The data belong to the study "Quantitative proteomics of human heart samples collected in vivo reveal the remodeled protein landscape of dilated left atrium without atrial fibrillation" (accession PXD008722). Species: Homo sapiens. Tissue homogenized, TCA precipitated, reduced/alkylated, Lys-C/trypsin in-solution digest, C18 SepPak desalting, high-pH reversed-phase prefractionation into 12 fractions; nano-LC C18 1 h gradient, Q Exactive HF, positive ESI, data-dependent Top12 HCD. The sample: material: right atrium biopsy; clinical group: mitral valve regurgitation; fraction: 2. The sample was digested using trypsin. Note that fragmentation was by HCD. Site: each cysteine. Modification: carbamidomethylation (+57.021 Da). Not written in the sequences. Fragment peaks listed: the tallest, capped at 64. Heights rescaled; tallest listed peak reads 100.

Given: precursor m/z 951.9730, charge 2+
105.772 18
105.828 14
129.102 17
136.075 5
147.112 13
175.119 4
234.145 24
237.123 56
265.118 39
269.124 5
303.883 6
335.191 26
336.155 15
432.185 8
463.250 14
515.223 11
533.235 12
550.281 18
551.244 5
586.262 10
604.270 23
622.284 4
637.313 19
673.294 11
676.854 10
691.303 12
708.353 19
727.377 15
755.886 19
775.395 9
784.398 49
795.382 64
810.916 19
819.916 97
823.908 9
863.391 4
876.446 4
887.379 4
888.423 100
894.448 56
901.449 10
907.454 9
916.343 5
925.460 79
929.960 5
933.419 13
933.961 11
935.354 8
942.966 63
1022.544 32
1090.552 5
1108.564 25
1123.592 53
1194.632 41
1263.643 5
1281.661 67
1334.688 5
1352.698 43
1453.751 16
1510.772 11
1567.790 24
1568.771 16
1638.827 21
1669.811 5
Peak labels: [(147.11, "y1 +K"), (234.15, "y2 +S"), (335.19, "y3 +T"), (463.25, "y5 +GA"), (550.28, "y6 +S"), (637.31, "y7 +S"), (708.35, "y8 +A"), (795.38, "y9 +S"), (894.45, "y10 +V"), (1022.54, "y11 +K"), (1123.59, "y12 +T"), (1194.63, "y13 +A"), (1281.66, "y14 +S"), (1352.70, "y15 +A"), (676.85, "y15(2+)"), (1453.75, "y16 +T"), (727.38, "y16(2+)"), (1510.77, "y17 +G"), (755.89, "y17(2+)"), (1567.79, "y18 +G"), (784.40, "y18(2+)"), (1638.83, "y19 +A"), (819.92, "y19(2+)"), (901.45, "y20(2+) +Y"), (265.12, "b2 +TY"), (336.16, "b3 +A"), (551.24, "b6 +GGT"), (622.28, "b7 +A"), (1108.56, "b12"), (1669.81, "b19"), (129.10, "y1-18"), (876.45, "y10-18"), (1263.64, "y14-18"), (1334.69, "y15-18"), (775.40, "y18-18(2+)"), (810.92, "y19-18(2+)"), (432.19, "b5-18"), (533.24, "b6-18"), (604.27, "b7-18"), (691.30, "b8-18"), (863.39, "b10-18"), (1090.55, "b12-18"), (237.12, "a2"), (942.97, "p-18(2+)"), (136.08, "imm(Y)")]
Interpretation: TYAGGTASATKVSASSGATSK, 0.99
PTMs: none
Elemental formula: C78H131N23O32
Share of listed intensity explained: 76%
Bond coverage: 19 of 20
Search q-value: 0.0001
Protein's organism: Homo sapiens
Neutral mass: 1901.931 Da